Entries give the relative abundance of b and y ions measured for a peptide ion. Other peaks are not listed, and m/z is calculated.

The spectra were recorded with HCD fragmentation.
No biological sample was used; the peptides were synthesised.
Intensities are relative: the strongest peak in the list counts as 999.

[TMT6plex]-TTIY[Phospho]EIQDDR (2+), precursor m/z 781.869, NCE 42
175.119 = 949 <y1>
290.146 = 999 <y2>
331.218 = 230 <b1>
405.173 = 100 <y3>
432.266 = 290 <b2>
533.231 = 60 <y4>
545.350 = 220 <b3>
646.315 = 110 <y5>
775.358 = 50 <y6>
788.379 = 110 <b4>
917.422 = 160 <b5>
1018.388 = 30 <y7>
1131.472 = 20 <y8>
1232.520 = 30 <y9>

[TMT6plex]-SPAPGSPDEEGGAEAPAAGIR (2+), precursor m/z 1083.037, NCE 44
175.119 = 599 <y1>
288.203 = 120 <y2>
317.202 = 999 <b1>
345.224 = 150 <y3>
414.255 = 130 <b2>
416.262 = 150 <y4>
485.292 = 689 <b3>
487.299 = 60 <y5>
582.345 = 20 <b4>
584.352 = 470 <y6>
639.366 = 170 <b5>
655.389 = 779 <y7>
726.398 = 240 <b6>
784.431 = 100 <y8>
855.468 = 100 <y9>
912.490 = 140 <y10>
938.478 = 80 <b8>
969.511 = 569 <y11>
1067.521 = 30 <b9>
1098.554 = 230 <y12>
1196.563 = 20 <b10>
1227.596 = 460 <y13>
1310.606 = 20 <b12>
1342.623 = 90 <y14>
1439.676 = 150 <y15>
1526.708 = 40 <y16>
1583.730 = 60 <y17>
1680.782 = 80 <y18>
1848.872 = 40 <y20>

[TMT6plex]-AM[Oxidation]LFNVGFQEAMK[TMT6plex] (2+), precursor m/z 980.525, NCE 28
301.207 = 300 <b1>
376.276 = 879 <y1>
448.243 = 290 <b2>
507.316 = 380 <y2>
561.327 = 230 <b3>
578.353 = 599 <y3>
707.396 = 220 <y4>
708.395 = 390 <b4>
822.438 = 300 <b5>
835.455 = 310 <y5>
921.507 = 390 <b6>
1039.544 = 999 <y7>
1125.596 = 150 <b8>
1138.613 = 360 <y8>
1252.656 = 270 <y9>
1253.655 = 260 <b9>
1382.698 = 220 <b10>
1399.724 = 250 <y10>
1512.808 = 110 <y11>

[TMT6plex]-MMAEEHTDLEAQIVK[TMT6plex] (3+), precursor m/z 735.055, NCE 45
361.211 = 460 <b1>
376.276 = 699 <y1>
475.344 = 539 <y2>
479.720 = 280 <b6++>
492.251 = 519 <b2>
530.244 = 110 <b7++>
563.288 = 569 <b3>
587.757 = 370 <b8++>
588.428 = 190 <y3>
644.299 = 20 <b9++>
692.331 = 999 <b4>
708.820 = 20 <b10++>
716.487 = 60 <y4>
787.524 = 60 <y5>
821.373 = 909 <b5>
916.567 = 20 <y6>
958.432 = 20 <b6>
1174.507 = 20 <b8>

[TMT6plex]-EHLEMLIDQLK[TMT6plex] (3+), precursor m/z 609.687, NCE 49
248.639 = 220 <b2++>
305.182 = 250 <b3++>
359.213 = 310 <b1>
369.703 = 839 <b4++>
376.276 = 450 <y1>
435.223 = 110 <b5++>
489.360 = 190 <y2>
496.272 = 999 <b2>
609.356 = 170 <b3>
617.418 = 80 <y3>
732.445 = 90 <y4>
738.398 = 280 <b4>
845.529 = 20 <y5>
869.439 = 60 <b5>

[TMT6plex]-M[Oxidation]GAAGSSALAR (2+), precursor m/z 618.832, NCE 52
175.119 = 999 <y1>
246.156 = 110 <y2>
359.240 = 70 <y3>
377.206 = 30 <b1>
430.277 = 160 <y4>
434.227 = 40 <b2>
505.264 = 60 <b3>
517.309 = 150 <y5>
576.301 = 40 <b4>
604.341 = 30 <y6>
633.323 = 20 <b5>
661.363 = 80 <y7>
720.355 = 30 <b6>
732.400 = 90 <y8>
803.437 = 80 <y9>
860.458 = 240 <y10>

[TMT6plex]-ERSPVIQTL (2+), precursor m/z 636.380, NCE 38
132.102 = 170 <y1>
233.150 = 310 <y2>
350.203 = 30 <b4++>
359.213 = 50 <b1>
361.208 = 50 <y3>
399.737 = 420 <b5++>
456.279 = 470 <b6++>
457.277 = 70 <y8++>
474.292 = 20 <y4>
515.314 = 90 <b2>
520.309 = 999 <b7++>
570.832 = 260 <b8++>
602.346 = 50 <b3>
670.413 = 20 <y6>
699.399 = 20 <b4>
757.445 = 10 <y7>
798.467 = 250 <b5>
911.551 = 240 <b6>
913.547 = 60 <y8>
1039.610 = 110 <b7>

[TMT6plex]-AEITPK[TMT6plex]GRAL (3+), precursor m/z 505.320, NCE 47
132.102 = 80 <y1>
203.139 = 60 <y2>
301.207 = 290 <b1>
359.240 = 20 <y3>
387.263 = 30 <y5++>
416.262 = 60 <y4>
430.250 = 999 <b2>
435.790 = 80 <y6++>
486.314 = 60 <y7++>
542.856 = 40 <y8++>
543.334 = 370 <b3>
549.850 = 40 <b6++>
578.361 = 50 <b7++>
607.377 = 30 <y9++>
644.382 = 180 <b4>
773.519 = 10 <y5>
870.572 = 70 <y6>
971.620 = 40 <y7>
1084.704 = 20 <y8>
1213.747 = 10 <y9>

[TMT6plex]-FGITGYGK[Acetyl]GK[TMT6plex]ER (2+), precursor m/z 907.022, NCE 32
175.119 = 649 <y1>
377.239 = 999 <b1>
434.260 = 989 <b2>
547.344 = 849 <b3>
633.854 = 260 <y9++>
648.392 = 509 <b4>
690.396 = 150 <y10++>
705.413 = 320 <b5>
718.441 = 260 <y4>
718.907 = 120 <y11++>
755.445 = 160 <b10++>
819.966 = 440 <b11++>
868.477 = 250 <b6>
945.568 = 480 <y6>
1095.604 = 180 <b8>
1108.631 = 180 <y7>
1165.653 = 679 <y8>
1266.700 = 839 <y9>
1379.784 = 180 <y10>
1436.806 = 679 <y11>
1638.926 = 250 <b11>

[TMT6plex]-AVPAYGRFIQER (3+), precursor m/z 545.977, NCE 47
175.119 = 629 <y1>
301.207 = 739 <b1>
304.162 = 80 <y2>
400.276 = 999 <b2>
432.220 = 100 <y3>
453.251 = 10 <y7++>
472.779 = 140 <b7++>
497.328 = 50 <b3>
534.783 = 10 <y8++>
545.304 = 100 <y4>
546.314 = 80 <b8++>
568.366 = 200 <b4>
602.856 = 10 <b9++>
618.828 = 80 <y10++>
668.362 = 10 <y11++>
692.373 = 100 <y5>
731.429 = 20 <b5>
788.450 = 20 <b6>
905.495 = 10 <y7>

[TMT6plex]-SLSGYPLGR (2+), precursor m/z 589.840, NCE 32
175.119 = 260 <y1>
232.140 = 40 <y2>
317.202 = 170 <b1>
430.286 = 110 <b2>
442.277 = 140 <y4>
517.318 = 100 <b3>
574.340 = 430 <b4>
605.341 = 40 <y5>
662.362 = 130 <y6>
737.403 = 999 <b5>
749.394 = 240 <y7>
834.456 = 40 <b6>
862.478 = 210 <y8>
947.540 = 160 <b7>
1004.561 = 160 <b8>

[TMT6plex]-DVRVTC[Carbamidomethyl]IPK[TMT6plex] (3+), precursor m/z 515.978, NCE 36
237.168 = 140 <y2++>
300.687 = 130 <b3++>
345.197 = 420 <b1>
350.221 = 10 <b4++>
376.276 = 140 <y1>
400.745 = 30 <b5++>
444.266 = 40 <b2>
473.328 = 999 <y2>
480.760 = 190 <b6++>
537.302 = 110 <b7++>
551.834 = 20 <y7++>
585.829 = 30 <b8++>
586.413 = 70 <y3>
601.368 = 999 <y8++>
746.443 = 50 <y4>
800.483 = 10 <b5>
847.491 = 60 <y5>
946.559 = 40 <y6>
960.513 = 30 <b6>
1073.598 = 80 <b7>

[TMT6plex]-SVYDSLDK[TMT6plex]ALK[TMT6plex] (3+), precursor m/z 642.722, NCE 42
317.202 = 870 <b1>
376.276 = 881 <y1>
416.271 = 462 <b2>
459.331 = 956 <y4++>
489.360 = 462 <y2>
516.845 = 129 <y5++>
560.397 = 451 <y3>
573.387 = 64 <y6++>
579.334 = 204 <b3>
616.903 = 559 <y7++>
674.416 = 140 <y8++>
683.885 = 226 <b8++>
694.361 = 999 <b4>
719.403 = 172 <b9++>
755.948 = 118 <y9++>
775.945 = 75 <b10++>
781.393 = 247 <b5>
805.482 = 75 <y10++>
894.477 = 97 <b6>
917.655 = 64 <y4>
1009.504 = 473 <b7>

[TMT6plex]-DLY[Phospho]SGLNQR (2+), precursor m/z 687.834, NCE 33
175.119 = 709 <y1>
303.178 = 350 <y2>
345.197 = 999 <b1>
417.220 = 310 <y3>
458.281 = 260 <b2>
530.305 = 120 <y4>
587.326 = 130 <y5>
674.358 = 170 <y6>
701.311 = 240 <b3>
788.343 = 110 <b4>
845.364 = 350 <b5>
917.388 = 110 <y7>
958.448 = 300 <b6>
1030.472 = 320 <y8>
1072.491 = 200 <b7>
1200.550 = 150 <b8>